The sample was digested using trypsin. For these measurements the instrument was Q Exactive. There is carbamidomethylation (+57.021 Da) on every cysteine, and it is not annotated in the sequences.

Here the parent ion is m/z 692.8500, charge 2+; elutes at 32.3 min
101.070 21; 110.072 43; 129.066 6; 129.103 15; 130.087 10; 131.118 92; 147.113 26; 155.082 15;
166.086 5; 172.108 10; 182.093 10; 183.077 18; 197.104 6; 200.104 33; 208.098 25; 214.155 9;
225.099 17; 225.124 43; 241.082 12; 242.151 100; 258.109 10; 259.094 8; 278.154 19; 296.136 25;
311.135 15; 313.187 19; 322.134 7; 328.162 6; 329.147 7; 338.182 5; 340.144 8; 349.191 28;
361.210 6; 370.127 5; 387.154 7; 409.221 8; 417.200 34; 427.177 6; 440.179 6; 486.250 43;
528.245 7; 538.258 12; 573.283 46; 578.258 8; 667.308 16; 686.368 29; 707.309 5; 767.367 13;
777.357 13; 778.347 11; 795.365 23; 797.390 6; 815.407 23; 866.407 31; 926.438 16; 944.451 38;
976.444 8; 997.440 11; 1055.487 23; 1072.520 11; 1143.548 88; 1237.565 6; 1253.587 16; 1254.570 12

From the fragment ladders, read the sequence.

A precursor at m/z 692.8500 with charge 2+ means a neutral mass of 1383.685 Da.

With water plus a proton (19.018) as the starting point, the y ladder from the C-terminus reads:
y1 147.113: +128.095 = K
y2 278.154: +131.041 = M
y3 349.191: +71.037 = A
y4 486.250: +137.059 = H
y5 573.283: +87.033 = S
y6 686.368: +113.085 = L/I
y7 815.407: +129.039 = E
y8 944.451: +129.044 = E
y9 1072.520: +128.069 = Q
y10 1143.548: +71.028 = A
MH+ exceeds the last y ion by 241.14, corresponding to a gap, perhaps L/I + Q

The b series is read from the N-terminus and starts from a proton (1.007):
b2 242.151: +241.144 = a gap, perhaps L/I + Q
b3 313.187: +71.036 = A

Partial sequence: (241.144 Da)AQEELSHAMK. L stands for leucine or isoleucine, which have the same mass.

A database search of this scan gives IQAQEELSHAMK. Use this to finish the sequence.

- IQ: calculated 241.143, observed 241.144
Whole peptide: calculated 1383.682 Da, measured 1383.685.

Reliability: secure, 99%
Peaks accounted for: 147.113 -> y(1); 278.154 -> y(2); 349.191 -> y(3); 486.250 -> y(4); 573.283 -> y(5); 686.368 -> y(6); 815.407 -> y(7); 944.451 -> y(8); 1072.520 -> y(9); 1143.548 -> y(10); 242.151 -> b(2); 313.187 -> b(3); 129.103 -> y(1)-H2O; 130.087 -> y(1)-NH3; 797.390 -> y(7)-H2O; 926.438 -> y(8)-H2O; 1055.487 -> y(9)-NH3; 528.245 -> y(9)-NH3^2+; 1253.587 -> y(11)-H2O; 1254.570 -> y(11)-NH3; 225.124 -> b(2)-NH3; 214.155 -> a(2); 172.108 -> int(QA-CO); 197.104 -> int(SH-CO); 200.104 -> int(QA); 225.099 -> int(SH); 241.082 -> int(EE-H2O); 258.109 -> int(QE); 259.094 -> int(EE); 296.136 -> int(SHA); 311.135 -> int(AQE-H2O); 328.162 -> int(QAQ); 329.147 -> int(AQE); 338.182 -> int(LSH); 340.144 -> int(HAM); 387.154 -> int(QEE); 409.221 -> int(LSHA); 427.177 -> int(SHAM); 101.070 -> Imm-Q; 110.072 -> Imm-H